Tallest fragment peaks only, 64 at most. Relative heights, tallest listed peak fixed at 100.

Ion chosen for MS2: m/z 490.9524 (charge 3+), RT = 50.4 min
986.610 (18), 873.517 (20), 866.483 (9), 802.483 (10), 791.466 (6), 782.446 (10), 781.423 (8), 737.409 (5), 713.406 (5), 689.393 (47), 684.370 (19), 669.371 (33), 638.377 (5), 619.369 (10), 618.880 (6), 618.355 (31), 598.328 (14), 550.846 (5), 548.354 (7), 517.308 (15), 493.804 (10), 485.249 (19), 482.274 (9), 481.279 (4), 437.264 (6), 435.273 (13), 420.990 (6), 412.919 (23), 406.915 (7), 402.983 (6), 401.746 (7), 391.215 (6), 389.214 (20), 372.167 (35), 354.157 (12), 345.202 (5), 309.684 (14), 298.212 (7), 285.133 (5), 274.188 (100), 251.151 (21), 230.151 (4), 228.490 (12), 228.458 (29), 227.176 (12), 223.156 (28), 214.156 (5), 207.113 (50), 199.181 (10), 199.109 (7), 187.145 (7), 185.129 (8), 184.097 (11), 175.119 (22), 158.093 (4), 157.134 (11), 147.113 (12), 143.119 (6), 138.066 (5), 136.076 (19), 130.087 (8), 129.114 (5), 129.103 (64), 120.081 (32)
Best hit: SFHILAIATKDVR, probability 0.99
Precursor error: -0.1 ppm; Intensity explained: 69%; Backbone bonds with an ion: 11 of 12; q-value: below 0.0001; Protein match: Nucleoporin SEH1 (SEH1L, Q96EE3); Protein positions: 234-246; Organism: Homo sapiens; Observed mass: 1469.835 Da
Peak identities:
| m/z | ion |
|---|---|
| 120.081 | immonium F |
| 129.114 | immonium R |
| 157.134 | LA-CO internal |
| 158.093 | y1-NH3 |
| 175.119 | y1 |
| 185.129 | LA internal |
| 199.181 | IL-CO internal |
| 207.113 | a2 |
| 223.156 | HI-CO internal |
| 227.176 | IL internal |
| 230.151 | TK internal |
| 251.151 | HI internal |
| 274.188 | y2 |
| 285.133 | FH internal |
| 298.212 | ILA internal |
| 309.684 | y5^2 |
| 345.202 | y6^2 |
| 354.157 | b3-H2O |
| 372.167 | b3 |
| 389.214 | y3 |
| 401.746 | y7^2 |
| 412.919 | y11^3 |
| 435.273 | HILA internal |
| 437.264 | y8^2 |
| 485.249 | b4 |
| 493.804 | y9^2 |
| 517.308 | y4 |
| 598.328 | b5 |
| 618.355 | y5 |
| 618.880 | y11^2 |
| 669.371 | b6 |
| 689.393 | y6 |
| 782.446 | b7 |
| 802.483 | y7 |
| 873.517 | y8 |
| 986.610 | y9 |

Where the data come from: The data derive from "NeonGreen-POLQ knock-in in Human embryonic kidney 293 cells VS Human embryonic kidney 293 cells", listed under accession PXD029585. The sample analysed here came from Homo sapiens. Sample details: strain: HEK-293T; material: nuclear extract; extract: mNeonGreen-Trap immunoprecipitation. Proteins were digested with trypsin. Acquisition details: instrument Orbitrap Exploris 480, fragmentation HCD.